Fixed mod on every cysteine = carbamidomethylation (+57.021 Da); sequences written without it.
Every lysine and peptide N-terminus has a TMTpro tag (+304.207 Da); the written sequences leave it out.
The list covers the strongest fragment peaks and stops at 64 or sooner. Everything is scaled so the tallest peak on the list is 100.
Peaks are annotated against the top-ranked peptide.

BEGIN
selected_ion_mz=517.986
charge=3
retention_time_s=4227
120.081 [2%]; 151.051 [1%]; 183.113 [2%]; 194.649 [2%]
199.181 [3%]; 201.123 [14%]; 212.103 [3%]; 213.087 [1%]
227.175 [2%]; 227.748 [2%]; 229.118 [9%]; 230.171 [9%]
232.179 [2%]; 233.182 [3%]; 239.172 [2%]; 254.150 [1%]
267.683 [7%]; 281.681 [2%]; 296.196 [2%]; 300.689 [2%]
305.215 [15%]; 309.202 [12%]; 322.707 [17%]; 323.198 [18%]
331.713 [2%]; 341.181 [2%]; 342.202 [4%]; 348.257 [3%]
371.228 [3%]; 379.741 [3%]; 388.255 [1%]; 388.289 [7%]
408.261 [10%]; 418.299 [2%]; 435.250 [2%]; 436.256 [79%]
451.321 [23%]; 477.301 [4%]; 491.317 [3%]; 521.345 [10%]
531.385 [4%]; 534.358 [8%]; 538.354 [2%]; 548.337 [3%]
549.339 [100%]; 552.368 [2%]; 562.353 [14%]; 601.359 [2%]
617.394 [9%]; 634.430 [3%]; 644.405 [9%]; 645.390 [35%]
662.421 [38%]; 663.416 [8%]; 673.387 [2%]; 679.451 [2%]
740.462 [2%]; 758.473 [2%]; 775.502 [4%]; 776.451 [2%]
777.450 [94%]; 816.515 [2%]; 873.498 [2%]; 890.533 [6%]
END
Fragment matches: 549.339 (b2), 777.450 (b4), 436.256 (b1), 662.421 (b3), 645.390 (y3-17), 451.321 (y1), 323.198 (y3-17^2), 322.707 (y3-18^2), 305.215 (cleaved tag), 201.123 (LD-28 internal), 408.261 (a1), 521.345 (a2), 644.405 (y3-18), 229.118 (LD internal), 534.358 (y2), 267.683 (y2^2), 890.533 (b5), 775.502 (y4), 342.202 (LLD internal), 379.741 (y4-17^2), 634.430 (a3), 199.181 (LL-28 internal), 212.103 (QT[-18.0106] internal), 873.498 (y5-17), 758.473 (y4-17), 227.175 (LL internal), 331.713 (y3^2), 388.255 (y4^2)
Peptide call: MLLDLQT[-18.0106]K
Conf.: 90%
Could also be: none
Molecular formula: C58[13C]14H124N12[15N]4O18S; Monoisotopic mass: 1550.9351 Da; Intensity explained: 81%; Bond coverage: 7 of 7; Protein: Hyaluronan mediated motility receptor (HMMR, O75330); Location: 511-518; Species: Homo sapiens; Order not shown by the fragments: none

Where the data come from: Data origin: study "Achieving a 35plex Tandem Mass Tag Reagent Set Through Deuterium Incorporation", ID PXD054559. This sample is of Homo sapiens origin. Sample details: material: cells. Digestion protease: trypsin. MS2 fragmentation method: HCD.